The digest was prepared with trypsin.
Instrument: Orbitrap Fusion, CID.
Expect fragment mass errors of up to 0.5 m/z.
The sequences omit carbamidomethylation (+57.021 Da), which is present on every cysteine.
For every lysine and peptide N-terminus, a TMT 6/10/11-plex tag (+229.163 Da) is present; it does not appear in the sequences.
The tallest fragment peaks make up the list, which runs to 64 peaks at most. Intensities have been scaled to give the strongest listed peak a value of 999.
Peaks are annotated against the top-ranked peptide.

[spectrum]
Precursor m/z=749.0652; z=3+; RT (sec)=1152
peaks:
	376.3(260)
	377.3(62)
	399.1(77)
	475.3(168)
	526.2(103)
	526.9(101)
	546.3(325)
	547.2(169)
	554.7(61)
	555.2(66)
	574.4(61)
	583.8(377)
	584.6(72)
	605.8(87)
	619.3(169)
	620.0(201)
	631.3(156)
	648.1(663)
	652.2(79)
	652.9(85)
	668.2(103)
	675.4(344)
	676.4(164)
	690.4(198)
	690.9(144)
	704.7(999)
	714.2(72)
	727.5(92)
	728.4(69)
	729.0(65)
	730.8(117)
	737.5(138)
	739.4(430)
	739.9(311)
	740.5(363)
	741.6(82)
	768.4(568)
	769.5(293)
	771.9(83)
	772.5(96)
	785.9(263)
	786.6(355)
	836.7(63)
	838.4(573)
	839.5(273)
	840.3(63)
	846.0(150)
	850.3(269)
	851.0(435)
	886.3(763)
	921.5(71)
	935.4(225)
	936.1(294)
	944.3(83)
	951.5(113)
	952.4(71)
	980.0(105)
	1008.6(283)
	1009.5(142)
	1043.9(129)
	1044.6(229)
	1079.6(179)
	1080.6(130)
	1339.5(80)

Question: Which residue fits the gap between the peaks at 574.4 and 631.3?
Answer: That is a gap of 56.9, so it matches glycine (G) (residue mass 57.0).

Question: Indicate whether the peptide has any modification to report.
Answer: Modifications to report: none.

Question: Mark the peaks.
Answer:
376.3,y1 +K
475.3,y2 +V
546.3,y3 +A
675.4,y4 +E
838.4,y5 +Y
951.5,y6 +L
1008.6,y7 +G
1079.6,y8 +A
690.9,y11^2 +GED
739.4,y12^2 +P
836.7,y14^2 +GH
574.4,b4
631.3,b5 +G
768.4,b6 +H
526.2,b9^2 +PGE
583.8,b10^2 +D
619.3,b11^2 +A
648.1,b12^2 +G
704.7,b13^2 +L
785.9,b14^2 +Y
850.3,b15^2 +E
886.3,b16^2 +A
935.4,b17^2 +V
377.3,y1+i
676.4,y4+i
769.5,b6+i
839.5,y5+i
952.4,y6+i
1009.5,y7+i
1080.6,y8+i

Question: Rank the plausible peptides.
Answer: MAAAGHPGEDAGLYEAVK - confident